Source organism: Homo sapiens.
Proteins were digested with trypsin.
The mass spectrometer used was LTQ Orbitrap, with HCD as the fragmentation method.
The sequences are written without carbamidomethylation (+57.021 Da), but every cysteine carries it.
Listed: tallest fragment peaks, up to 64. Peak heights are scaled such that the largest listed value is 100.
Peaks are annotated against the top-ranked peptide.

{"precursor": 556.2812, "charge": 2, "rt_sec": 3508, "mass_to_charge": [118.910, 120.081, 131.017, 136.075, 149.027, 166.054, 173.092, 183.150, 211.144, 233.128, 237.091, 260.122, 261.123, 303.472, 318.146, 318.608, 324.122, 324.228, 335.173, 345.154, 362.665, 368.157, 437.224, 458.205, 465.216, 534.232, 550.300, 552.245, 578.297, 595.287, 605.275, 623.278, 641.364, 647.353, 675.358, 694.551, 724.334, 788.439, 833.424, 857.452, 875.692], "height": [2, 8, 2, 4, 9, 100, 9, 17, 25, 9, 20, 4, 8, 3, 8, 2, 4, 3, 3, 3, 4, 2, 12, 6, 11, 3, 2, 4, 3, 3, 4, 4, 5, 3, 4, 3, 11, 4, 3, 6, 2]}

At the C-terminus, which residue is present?
The residue is methionine (M).

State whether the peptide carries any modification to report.
Yes - oxidation on M10.

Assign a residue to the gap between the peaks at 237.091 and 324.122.
The gap equals 87.031 and corresponds to serine (S), which has a residue mass of 87.032.

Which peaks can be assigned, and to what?
  166.05 y1+ +M(+15.99)
  237.09 y2+ +A
  324.12 y3+ +S
  211.14 b2+ +LP
  324.23 b3+ +L
  641.36 b6+ +PYG
  788.44 b7+ +F
  173.09 y2-CH4SO+
  260.12 y3-CH4SO+
  724.33 y7-CH4SO+
  857.45 b8-H2O+
  183.15 a2+
  233.13 internal PY-CO
  261.12 internal PY
  318.15 internal PYG
  465.22 internal PYGF
  552.25 internal PYGFS
  120.08 imm F
  136.08 imm Y

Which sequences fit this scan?
1. LPLPYGFSAM(+15.99), probability 99%

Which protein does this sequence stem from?
Protein phosphatase 1G (PPM1G, O15355), residues 23 to 32.